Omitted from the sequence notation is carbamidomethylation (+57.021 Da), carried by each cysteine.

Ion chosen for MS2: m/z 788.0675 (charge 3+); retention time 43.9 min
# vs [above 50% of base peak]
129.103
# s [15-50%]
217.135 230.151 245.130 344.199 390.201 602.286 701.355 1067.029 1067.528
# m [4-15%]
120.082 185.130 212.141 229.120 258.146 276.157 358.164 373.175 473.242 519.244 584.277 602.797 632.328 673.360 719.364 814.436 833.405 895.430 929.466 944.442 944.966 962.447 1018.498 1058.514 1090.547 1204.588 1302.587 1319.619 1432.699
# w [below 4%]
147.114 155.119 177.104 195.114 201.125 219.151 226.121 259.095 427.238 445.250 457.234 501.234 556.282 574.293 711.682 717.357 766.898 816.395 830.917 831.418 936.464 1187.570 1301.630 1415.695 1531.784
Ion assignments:
120.082: F immonium
129.103: y1-18
147.114: y1
201.125: SL internal
212.141: b2-18
217.135: PF-28 internal
229.120: VE internal
230.151: b2
245.130: PF internal
258.146: y2-18
259.095: EE internal
276.157: y2
344.199: PFV internal
358.164: VEE internal
373.175: y3-17
390.201: y3
457.234: b8-17(2+)
473.242: PFVE internal
501.234: y4-18
519.244: y4
602.286: PFVEE internal
602.797: y10(2+)
632.328: y5
701.355: y6-18
711.682: y18(3+)
719.364: y6
830.917: y14(2+)
831.418: y14(2+) iso1
833.405: y7
895.430: y15(2+)
944.442: y8-18
944.966: y16(2+)
962.447: y8
1018.498: y17(2+)
1058.514: y18-17(2+)
1067.029: y18(2+)
1067.528: y18(2+) iso1
1090.547: y9
1187.570: y10-17
1204.588: y10
1302.587: y11-17
1319.619: y11
1432.699: y12
1531.784: y13
Rank 1: TKPFVEEVIDNKENSLENEK (confidence 99%)
Mods: none
Formula: C102H164N26O38
Calculated monoisotopic mass: 2361.1700 Da
Precursor error: +4.5 ppm
Intensity explained: 89%
Cleavages seen: 18 of 19
Source protein: Glomulin (GLMN, Q92990)
Location: 184-203
Species: Homo sapiens
Neutral mass: 2361.181 Da
Residues the ladder does not order: T1-K2

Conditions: Sample organism: Homo sapiens. Method used for fragmentation: HCD.